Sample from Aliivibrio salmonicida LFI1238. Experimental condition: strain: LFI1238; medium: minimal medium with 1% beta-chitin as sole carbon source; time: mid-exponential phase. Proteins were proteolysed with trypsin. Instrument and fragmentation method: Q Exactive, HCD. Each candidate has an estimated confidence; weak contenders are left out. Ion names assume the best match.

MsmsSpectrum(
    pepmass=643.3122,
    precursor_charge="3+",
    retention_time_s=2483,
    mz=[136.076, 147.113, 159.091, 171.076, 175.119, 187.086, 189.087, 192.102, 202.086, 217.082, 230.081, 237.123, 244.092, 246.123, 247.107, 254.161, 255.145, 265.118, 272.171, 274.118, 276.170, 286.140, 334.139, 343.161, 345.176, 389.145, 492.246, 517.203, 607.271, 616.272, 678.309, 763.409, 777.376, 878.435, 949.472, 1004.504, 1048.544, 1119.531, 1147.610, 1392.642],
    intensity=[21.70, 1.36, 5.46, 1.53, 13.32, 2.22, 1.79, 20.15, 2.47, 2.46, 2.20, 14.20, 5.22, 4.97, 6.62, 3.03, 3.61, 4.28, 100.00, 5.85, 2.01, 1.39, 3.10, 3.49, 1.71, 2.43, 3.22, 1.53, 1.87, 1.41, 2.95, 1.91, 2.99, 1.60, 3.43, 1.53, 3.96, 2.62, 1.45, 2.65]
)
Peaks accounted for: 175.119: y1, 272.171: y2, 763.409: y6, 878.435: y7, 949.472: y8, 1048.544: y9, 1147.610: y10, 265.118: b2, 254.161: y2-H2O, 255.145: y2-NH3, 247.107: b2-H2O, 334.139: b3-H2O, 237.123: a2, 171.076: internal-TS-H2O, 189.087: internal-TS, 217.082: internal-TD, 244.092: internal-DQ, 246.123: internal-SW-CO, 274.118: internal-SW, 276.170: internal-FK, 286.140: internal-VAD, 343.161: internal-DQV, 345.176: internal-KTD, 389.145: internal-SWD, 492.246: internal-DFKT, 517.203: internal-SWDQ, 136.076: Imm-Y, 159.091: Imm-W
Sequence: YTSWDQVVADFKTDPR
Match confidence: high
Modifications: none | Molecular formula: C87H126N22O28 | Calculated mass: 1926.9112 Da | Precursor error: +1.9 ppm | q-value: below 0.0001 | Protein: Exported protein (VSAL_I2192, B6EIK7) | Taxon: Aliivibrio salmonicida | Neutral mass: 1926.915 Da | Order not fixed by the main ion series: Y1-T2, S3-Q6, F11-D14